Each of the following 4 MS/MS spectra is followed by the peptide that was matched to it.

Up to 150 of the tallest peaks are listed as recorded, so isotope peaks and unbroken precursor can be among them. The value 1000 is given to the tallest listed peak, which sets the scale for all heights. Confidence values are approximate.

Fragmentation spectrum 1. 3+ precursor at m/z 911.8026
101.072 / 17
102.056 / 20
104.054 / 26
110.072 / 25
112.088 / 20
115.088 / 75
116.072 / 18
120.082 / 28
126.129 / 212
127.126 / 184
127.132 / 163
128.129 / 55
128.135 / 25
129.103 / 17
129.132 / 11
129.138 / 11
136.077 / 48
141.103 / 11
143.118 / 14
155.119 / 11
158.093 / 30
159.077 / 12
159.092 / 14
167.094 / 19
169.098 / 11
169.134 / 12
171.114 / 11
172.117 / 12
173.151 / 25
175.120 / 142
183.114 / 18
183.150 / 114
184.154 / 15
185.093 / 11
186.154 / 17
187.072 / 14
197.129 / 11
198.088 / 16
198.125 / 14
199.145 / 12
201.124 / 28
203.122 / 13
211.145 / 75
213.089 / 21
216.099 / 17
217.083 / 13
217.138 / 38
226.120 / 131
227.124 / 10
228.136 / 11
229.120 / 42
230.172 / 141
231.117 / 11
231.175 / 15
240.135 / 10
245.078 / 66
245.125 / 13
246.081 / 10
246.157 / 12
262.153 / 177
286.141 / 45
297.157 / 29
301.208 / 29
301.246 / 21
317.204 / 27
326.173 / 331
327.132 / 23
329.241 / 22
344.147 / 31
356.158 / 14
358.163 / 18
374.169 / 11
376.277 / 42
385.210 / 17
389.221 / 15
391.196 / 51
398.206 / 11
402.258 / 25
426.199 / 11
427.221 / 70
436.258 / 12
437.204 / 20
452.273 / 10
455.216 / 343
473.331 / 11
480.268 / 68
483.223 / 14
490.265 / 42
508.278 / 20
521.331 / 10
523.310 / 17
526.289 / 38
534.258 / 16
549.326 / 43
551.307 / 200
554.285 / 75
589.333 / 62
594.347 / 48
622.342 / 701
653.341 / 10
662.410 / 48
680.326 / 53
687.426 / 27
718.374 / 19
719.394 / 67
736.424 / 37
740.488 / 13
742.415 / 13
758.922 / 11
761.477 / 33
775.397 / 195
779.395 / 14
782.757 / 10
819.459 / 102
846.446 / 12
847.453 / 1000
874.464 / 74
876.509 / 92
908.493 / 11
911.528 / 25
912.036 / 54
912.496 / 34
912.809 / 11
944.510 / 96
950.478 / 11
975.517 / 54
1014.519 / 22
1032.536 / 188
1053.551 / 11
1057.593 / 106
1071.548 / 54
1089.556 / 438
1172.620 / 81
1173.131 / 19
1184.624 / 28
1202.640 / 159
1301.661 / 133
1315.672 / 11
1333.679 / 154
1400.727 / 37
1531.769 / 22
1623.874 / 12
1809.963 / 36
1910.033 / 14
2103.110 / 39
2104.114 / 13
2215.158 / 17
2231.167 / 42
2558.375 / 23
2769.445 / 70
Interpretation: [TMT6plex]-SYAAPQPLDEVMIGGTVGEVVESR, 99%
Modifications: a TMT 6/10/11-plex tag on the N-terminus | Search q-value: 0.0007 | Neutral mass: 2732.386 Da
Peak annotations: 101.072 (Imm-Q), 102.056 (Imm-E), 104.054 (Imm-M), 112.088 (Imm-R-NH3), 126.129 (tag reporter), 127.126 (tag reporter), 127.132 (tag reporter), 128.129 (tag reporter), 128.135 (tag reporter), 129.132 (tag reporter), 129.138 (tag reporter), 136.077 (Imm-Y), 141.103 (AP-CO internal), 143.118 (IG-CO internal), 158.093 (y1-NH3), 159.077 (GT internal), 169.098 (AP internal), 171.114 (IG internal), 175.120 (y1), 183.114 (TV-H2O internal), 183.150 (PL-CO internal), 184.154 (PL-CO internal+i), 187.072 (GE internal), 198.088 (GGT-H2O internal), 198.125 (PQ-CO internal), 199.145 (VV internal), 201.124 (TV internal), 203.122 (VM-CO internal), 211.145 (PL internal), 216.099 (GGT internal), 217.083 (ES internal), 226.120 (PQ internal), 227.124 (PQ internal+i), 228.136 (IGG internal), 229.120 (LD internal), 230.172 (whole tag), 231.117 (VM internal), 231.175 (whole tag+i), 240.135 (AAP internal), 245.078 (DE internal), 245.125 (y2-NH3), 246.081 (DE internal+i), 262.153 (y2), 286.141 (VGE internal), 297.157 (APQ internal), 317.204 (b1), 326.173 (PLD internal), 344.147 (DEV internal), 358.163 (LDE internal), 374.169 (y3-NH3), 385.210 (VGEV internal), 391.196 (y3), 436.258 (PQPL internal), 452.273 (a2), 455.216 (PLDE internal), 480.268 (b2), 490.265 (y4), 523.310 (a3), 551.307 (b3), 554.285 (PLDEV internal), 589.333 (y5), 594.347 (a4), 622.342 (b4), 680.326 (PQPLDE internal), 718.374 (y6), 719.394 (b5), 775.397 (y7), 819.459 (a6), 847.453 (b6), 874.464 (y8), 944.510 (b7), 975.517 (y9), 1014.519 (y10-H2O), 1032.536 (y10), 1057.593 (b8), 1071.548 (y11-H2O), 1089.556 (y11), 1172.620 (b9), 1184.624 (y12-H2O), 1202.640 (y12), 1301.661 (b10), 1315.672 (y13-H2O), 1333.679 (y13), 1400.727 (b11), 1531.769 (b12)

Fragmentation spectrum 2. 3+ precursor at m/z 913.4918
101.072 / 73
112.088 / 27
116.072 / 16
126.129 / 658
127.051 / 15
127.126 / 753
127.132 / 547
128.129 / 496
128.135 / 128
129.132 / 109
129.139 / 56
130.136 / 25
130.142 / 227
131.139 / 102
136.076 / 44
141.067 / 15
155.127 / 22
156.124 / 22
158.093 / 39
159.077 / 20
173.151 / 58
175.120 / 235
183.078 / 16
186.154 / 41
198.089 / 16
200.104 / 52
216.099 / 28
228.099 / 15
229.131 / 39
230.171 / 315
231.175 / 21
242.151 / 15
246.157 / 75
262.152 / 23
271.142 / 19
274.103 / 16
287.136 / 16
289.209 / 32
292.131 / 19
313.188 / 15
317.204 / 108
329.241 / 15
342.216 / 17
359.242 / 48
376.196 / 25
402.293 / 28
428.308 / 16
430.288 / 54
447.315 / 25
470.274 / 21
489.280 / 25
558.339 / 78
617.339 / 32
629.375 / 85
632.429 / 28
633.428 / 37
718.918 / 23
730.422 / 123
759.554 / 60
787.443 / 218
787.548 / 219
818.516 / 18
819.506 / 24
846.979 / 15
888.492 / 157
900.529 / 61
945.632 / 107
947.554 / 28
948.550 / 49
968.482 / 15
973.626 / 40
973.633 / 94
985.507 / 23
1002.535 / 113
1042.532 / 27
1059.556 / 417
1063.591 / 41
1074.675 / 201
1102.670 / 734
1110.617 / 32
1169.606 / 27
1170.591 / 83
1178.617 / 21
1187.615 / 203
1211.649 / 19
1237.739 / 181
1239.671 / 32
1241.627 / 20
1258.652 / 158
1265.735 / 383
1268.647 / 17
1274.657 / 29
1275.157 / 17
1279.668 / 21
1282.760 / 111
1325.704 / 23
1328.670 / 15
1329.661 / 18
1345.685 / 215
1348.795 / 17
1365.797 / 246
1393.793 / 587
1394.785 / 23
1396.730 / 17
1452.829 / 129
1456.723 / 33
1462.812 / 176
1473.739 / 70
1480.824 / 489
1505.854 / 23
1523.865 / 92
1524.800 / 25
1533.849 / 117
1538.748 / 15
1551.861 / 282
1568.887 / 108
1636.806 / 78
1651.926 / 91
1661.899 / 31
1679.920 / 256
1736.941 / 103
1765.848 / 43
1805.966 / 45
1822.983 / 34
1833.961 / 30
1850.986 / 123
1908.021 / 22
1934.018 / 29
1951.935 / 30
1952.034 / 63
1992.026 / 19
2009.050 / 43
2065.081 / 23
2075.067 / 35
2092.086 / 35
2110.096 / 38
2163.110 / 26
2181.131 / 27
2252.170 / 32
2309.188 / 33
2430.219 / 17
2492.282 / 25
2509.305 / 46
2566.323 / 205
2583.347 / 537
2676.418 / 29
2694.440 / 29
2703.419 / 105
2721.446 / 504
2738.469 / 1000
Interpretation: [TMT6plex]-SLK[TMT6plex]WEYQSAQGNTGTAAQIAR, 99%
Modifications: a TMT 6/10/11-plex tag on the N-terminus and a TMT 6/10/11-plex tag on K3 | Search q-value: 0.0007 | Neutral mass: 2737.454 Da
Peak annotations: 101.072 (Imm-Q), 112.088 (Imm-R-NH3), 126.129 (tag reporter), 127.126 (tag reporter), 127.132 (tag reporter), 128.129 (tag reporter), 128.135 (tag reporter), 129.132 (tag reporter), 129.139 (tag reporter), 130.136 (tag reporter), 130.142 (tag reporter), 131.139 (tag reporter), 136.076 (Imm-Y), 141.067 (SA-H2O internal), 158.093 (y1-NH3), 159.077 (SA internal), 175.120 (y1), 198.089 (QS-H2O internal), 200.104 (AQ internal), 216.099 (QS internal), 229.131 (y2-NH3), 230.171 (whole tag), 231.175 (whole tag+i), 242.151 (QI internal), 246.157 (y2), 271.142 (AAQ internal), 287.136 (QSA internal), 289.209 (a1), 292.131 (YQ internal), 313.188 (AQI internal), 317.204 (b1), 342.216 (y3-NH3), 359.242 (y3), 402.293 (a2), 430.288 (b2), 470.274 (y4-NH3), 558.339 (y5), 629.375 (y6), 730.422 (y7), 759.554 (a3), 787.443 (y8), 787.548 (b3), 888.492 (y9), 945.632 (a4), 973.626 (b4), 985.507 (y10-NH3), 1002.535 (y10), 1042.532 (y11-NH3), 1059.556 (y11), 1074.675 (a5), 1102.670 (b5), 1169.606 (y12-H2O), 1170.591 (y12-NH3), 1187.615 (y12), 1211.649 (y20^2), 1237.739 (a6), 1241.627 (y13-NH3), 1258.652 (y13), 1265.735 (b6), 1328.670 (y14-NH3), 1329.661 (y14-NH3+i), 1345.685 (y14), 1365.797 (a7), 1393.793 (b7), 1394.785 (b7+i), 1452.829 (a8), 1456.723 (y15-NH3), 1462.812 (b8-H2O), 1473.739 (y15), 1480.824 (b8), 1523.865 (a9), 1533.849 (b9-H2O), 1551.861 (b9), 1636.806 (y16), 1651.926 (a10), 1661.899 (b10-H2O), 1679.920 (b10), 1736.941 (b11), 1765.848 (y17), 1822.983 (a12), 1833.961 (b12-NH3), 1850.986 (b12), 1934.018 (b13-H2O), 1951.935 (y18), 1952.034 (b13), 1992.026 (b14-NH3), 2009.050 (b14), 2092.086 (b15-H2O), 2110.096 (b15), 2181.131 (b16), 2252.170 (b17), 2309.188 (y19), 2738.469 (p)

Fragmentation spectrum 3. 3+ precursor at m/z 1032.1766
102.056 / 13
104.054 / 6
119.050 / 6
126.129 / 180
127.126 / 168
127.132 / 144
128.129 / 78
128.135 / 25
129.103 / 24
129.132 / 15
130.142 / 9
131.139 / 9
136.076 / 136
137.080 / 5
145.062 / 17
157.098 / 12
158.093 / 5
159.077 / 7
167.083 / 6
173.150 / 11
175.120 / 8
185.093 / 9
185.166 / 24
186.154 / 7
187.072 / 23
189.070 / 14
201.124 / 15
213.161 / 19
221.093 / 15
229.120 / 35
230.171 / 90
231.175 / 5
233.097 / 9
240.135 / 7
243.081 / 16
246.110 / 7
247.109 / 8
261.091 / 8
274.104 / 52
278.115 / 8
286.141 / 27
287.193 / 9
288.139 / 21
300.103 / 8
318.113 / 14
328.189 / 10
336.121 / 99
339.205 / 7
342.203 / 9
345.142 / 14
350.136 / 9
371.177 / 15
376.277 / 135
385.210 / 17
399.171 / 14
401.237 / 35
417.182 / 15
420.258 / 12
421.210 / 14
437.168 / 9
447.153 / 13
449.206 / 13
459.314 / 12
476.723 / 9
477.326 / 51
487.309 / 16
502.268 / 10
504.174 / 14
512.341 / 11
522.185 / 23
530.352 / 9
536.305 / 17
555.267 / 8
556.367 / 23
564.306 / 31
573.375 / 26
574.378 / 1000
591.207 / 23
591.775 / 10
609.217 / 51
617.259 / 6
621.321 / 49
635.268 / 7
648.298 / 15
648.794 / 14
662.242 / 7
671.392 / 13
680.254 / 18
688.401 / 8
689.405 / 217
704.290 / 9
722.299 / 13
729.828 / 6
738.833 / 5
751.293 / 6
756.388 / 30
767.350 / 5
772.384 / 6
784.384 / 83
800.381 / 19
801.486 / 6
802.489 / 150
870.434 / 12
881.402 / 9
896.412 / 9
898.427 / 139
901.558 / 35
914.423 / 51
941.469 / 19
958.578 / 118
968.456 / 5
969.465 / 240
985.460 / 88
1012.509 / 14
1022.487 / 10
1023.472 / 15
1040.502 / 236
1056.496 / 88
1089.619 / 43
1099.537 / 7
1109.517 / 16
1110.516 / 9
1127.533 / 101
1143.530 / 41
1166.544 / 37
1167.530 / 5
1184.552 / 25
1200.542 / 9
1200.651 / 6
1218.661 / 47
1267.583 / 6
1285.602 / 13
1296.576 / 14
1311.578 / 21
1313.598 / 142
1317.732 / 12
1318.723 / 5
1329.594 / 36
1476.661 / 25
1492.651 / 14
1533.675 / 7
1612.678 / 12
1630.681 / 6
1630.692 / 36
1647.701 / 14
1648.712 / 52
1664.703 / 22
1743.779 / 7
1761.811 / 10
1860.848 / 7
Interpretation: [TMT6plex]-GNYGYNAASGEYGDLVEM[Oxidation]GVLDPTK[TMT6plex], 99%
Modifications: a TMT 6/10/11-plex tag on the N-terminus, oxidation on M18 and a TMT 6/10/11-plex tag on K25 | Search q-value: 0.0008 | Neutral mass: 3093.508 Da
Peak annotations: 102.056 (Imm-E), 104.054 (Imm-M), 126.129 (tag reporter), 127.126 (tag reporter), 127.132 (tag reporter), 128.129 (tag reporter), 128.135 (tag reporter), 129.103 (GV-CO internal), 129.132 (tag reporter), 130.142 (tag reporter), 131.139 (tag reporter), 136.076 (Imm-Y), 137.080 (Imm-Y+i), 145.062 (SG internal), 157.098 (GV internal), 159.077 (AS internal), 185.166 (LV-CO internal), 187.072 (GE internal), 201.124 (DL-CO internal), 213.161 (LV internal), 221.093 (YG internal), 229.120 (DL internal), 230.171 (whole tag), 231.175 (whole tag+i), 274.104 (SGE internal), 278.115 (NY internal), 286.141 (GDL internal), 287.193 (b1), 328.189 (DLV internal), 336.121 (YGD internal), 342.203 (LVE internal), 345.142 (ASGE internal), 350.136 (GEY internal), 376.277 (y1), 385.210 (GDLV internal), 401.237 (b2), 437.168 (SGEY internal), 449.206 (YGDL internal), 459.314 (y2-H2O), 477.326 (y2), 536.305 (a3), 556.367 (y3-H2O), 574.378 (y3), 621.321 (b4), 671.392 (y4-H2O), 689.405 (y4), 756.388 (a5), 784.384 (b5), 802.489 (y5), 870.434 (a6), 881.402 (b6-NH3), 898.427 (b6), 901.558 (y6), 941.469 (a7), 958.578 (y7), 969.465 (b7), 1012.509 (a8), 1022.487 (b8-H2O), 1023.472 (b8-NH3), 1040.502 (b8), 1099.537 (a9), 1109.517 (b9-H2O), 1110.516 (b9-H2O+i), 1127.533 (b9), 1166.544 (b10-H2O), 1167.530 (b10-NH3), 1184.552 (b10), 1285.602 (a11), 1296.576 (b11-NH3), 1313.598 (b11), 1476.661 (b12), 1533.675 (b13), 1630.692 (b14-H2O), 1648.712 (b14), 1743.779 (b15-H2O), 1761.811 (b15)

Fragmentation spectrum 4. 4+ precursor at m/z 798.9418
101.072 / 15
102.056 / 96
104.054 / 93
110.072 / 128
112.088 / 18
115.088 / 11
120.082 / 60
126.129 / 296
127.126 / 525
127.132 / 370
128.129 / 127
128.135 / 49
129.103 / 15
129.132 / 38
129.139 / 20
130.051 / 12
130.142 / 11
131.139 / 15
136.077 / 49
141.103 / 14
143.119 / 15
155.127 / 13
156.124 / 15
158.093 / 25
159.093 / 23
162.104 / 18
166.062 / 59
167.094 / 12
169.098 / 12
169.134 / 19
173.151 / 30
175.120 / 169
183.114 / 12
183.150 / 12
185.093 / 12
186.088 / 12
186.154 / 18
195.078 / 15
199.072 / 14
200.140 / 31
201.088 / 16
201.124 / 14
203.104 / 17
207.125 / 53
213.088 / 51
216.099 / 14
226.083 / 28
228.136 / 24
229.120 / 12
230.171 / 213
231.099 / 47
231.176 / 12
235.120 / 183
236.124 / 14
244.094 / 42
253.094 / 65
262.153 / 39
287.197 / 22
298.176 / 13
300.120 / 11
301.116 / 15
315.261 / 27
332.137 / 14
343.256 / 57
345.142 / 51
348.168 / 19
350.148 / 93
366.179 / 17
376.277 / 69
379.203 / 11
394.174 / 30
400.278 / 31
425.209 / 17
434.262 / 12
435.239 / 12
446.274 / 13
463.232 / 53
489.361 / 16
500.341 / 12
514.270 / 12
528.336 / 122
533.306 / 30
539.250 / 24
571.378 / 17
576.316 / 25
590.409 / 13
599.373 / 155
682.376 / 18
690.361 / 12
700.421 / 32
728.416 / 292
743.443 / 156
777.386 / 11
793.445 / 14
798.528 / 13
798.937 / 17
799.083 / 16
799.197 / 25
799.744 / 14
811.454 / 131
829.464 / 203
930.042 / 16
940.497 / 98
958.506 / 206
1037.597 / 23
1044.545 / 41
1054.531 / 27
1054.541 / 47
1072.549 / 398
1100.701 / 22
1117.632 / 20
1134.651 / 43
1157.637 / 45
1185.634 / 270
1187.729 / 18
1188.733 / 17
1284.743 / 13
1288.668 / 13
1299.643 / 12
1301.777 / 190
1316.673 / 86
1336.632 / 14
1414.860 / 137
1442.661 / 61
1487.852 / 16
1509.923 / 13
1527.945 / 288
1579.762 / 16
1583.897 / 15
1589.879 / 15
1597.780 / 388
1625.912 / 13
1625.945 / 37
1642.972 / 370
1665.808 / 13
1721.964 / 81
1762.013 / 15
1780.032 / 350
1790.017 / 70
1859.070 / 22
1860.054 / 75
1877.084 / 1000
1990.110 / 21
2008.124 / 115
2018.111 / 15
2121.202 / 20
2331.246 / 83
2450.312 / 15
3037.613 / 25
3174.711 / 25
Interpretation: [TMT6plex]-LGQAETENLMPHDLINSK[TMT6plex]PISSAIR, 99%
Modifications: a TMT 6/10/11-plex tag on the N-terminus and a TMT 6/10/11-plex tag on K18 | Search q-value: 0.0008 | Neutral mass: 3191.738 Da
Peak annotations: 101.072 (Imm-Q), 102.056 (Imm-E), 104.054 (Imm-M), 110.072 (Imm-H), 112.088 (Imm-R-NH3), 126.129 (tag reporter), 127.126 (tag reporter), 127.132 (tag reporter), 128.129 (tag reporter), 128.135 (tag reporter), 129.132 (tag reporter), 129.139 (tag reporter), 130.142 (tag reporter), 131.139 (tag reporter), 158.093 (y1-NH3), 175.120 (y1), 183.114 (IS-H2O internal), 186.088 (GQ internal), 200.140 (NL-CO internal), 201.088 (AE internal), 201.124 (IS internal), 203.104 (ET-CO internal), 207.125 (PH-CO internal), 213.088 (ET-H2O internal), 216.099 (EN-CO internal), 226.083 (EN-H2O internal), 228.136 (NL internal), 229.120 (DL internal), 230.171 (whole tag), 231.099 (ET internal), 231.176 (whole tag+i), 235.120 (PH internal), 236.124 (PH internal+i), 244.094 (EN internal), 253.094 (HD internal), 298.176 (PIS internal), 315.261 (a1), 343.256 (b1), 345.142 (TEN internal), 350.148 (PHD internal), 366.179 (HDL internal), 400.278 (b2), 446.274 (y4), 463.232 (PHDL internal), 500.341 (a3), 528.336 (b3), 533.306 (y5), 571.378 (a4), 576.316 (PHDLI internal), 599.373 (b4), 690.361 (PHDLIN internal), 700.421 (a5), 728.416 (b5), 743.443 (y7), 811.454 (b6-H2O), 829.464 (b6), 930.042 (y15-H2O^2), 940.497 (b7-H2O), 958.506 (b7), 1054.541 (b8-H2O), 1072.549 (b8), 1100.701 (y8), 1157.637 (a9), 1185.634 (b9), 1187.729 (y9), 1188.733 (y9+i), 1284.743 (y10-NH3), 1299.643 (b10-NH3), 1301.777 (y10), 1316.673 (b10), 1414.860 (y11), 1509.923 (y12-H2O), 1527.945 (y12), 1625.945 (y13-NH3), 1642.972 (y13), 1665.808 (b13), 1762.013 (y14-H2O), 1780.032 (y14), 1859.070 (y15-H2O), 1860.054 (y15-NH3), 1877.084 (y15), 1990.110 (y16-H2O), 2008.124 (y16), 2121.202 (y17), 2450.312 (b18)

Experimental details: Source species: Cupriavidus necator H16. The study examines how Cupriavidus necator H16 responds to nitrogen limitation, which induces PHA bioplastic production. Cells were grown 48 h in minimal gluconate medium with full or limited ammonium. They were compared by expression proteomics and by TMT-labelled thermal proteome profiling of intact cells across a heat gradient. The protein sample was treated with trypsin for digestion. The instrument used was Q Exactive. Fragments with a clear isotope pattern were recalculated as singly charged ions.